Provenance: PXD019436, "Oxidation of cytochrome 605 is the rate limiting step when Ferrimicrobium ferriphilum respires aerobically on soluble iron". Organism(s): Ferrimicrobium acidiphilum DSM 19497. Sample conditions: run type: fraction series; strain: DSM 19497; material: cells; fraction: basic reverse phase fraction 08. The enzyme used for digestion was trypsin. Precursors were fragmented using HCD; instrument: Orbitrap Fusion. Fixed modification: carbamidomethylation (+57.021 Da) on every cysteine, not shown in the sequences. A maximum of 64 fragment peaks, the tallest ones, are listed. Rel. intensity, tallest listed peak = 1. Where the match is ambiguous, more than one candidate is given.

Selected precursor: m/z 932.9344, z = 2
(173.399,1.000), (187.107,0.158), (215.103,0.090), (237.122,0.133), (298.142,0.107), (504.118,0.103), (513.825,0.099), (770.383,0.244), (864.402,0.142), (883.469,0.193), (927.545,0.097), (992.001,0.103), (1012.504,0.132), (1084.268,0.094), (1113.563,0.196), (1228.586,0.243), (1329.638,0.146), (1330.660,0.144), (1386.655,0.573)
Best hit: DVTYGTN[Deamidated]TELGFDYLR
Assignment confidence: 99%
Precursor error: +0.8 ppm
Matched intensity: 52%
Cleavages seen: 8 of 15
Species: Ferrimicrobium acidiphilum
Neutral mass: 1863.854 Da
Residues whose order the peaks leave open: D1-V2, T3-Y4, G11-R16
Annotated peaks:
- 187.107: a2
- 215.103: b2
- 298.142: b3-H2O
- 770.383: y6
- 883.469: y7
- 1012.504: y8
- 1113.563: y9
- 1228.586: y10
- 1329.638: y11
- 1386.655: y12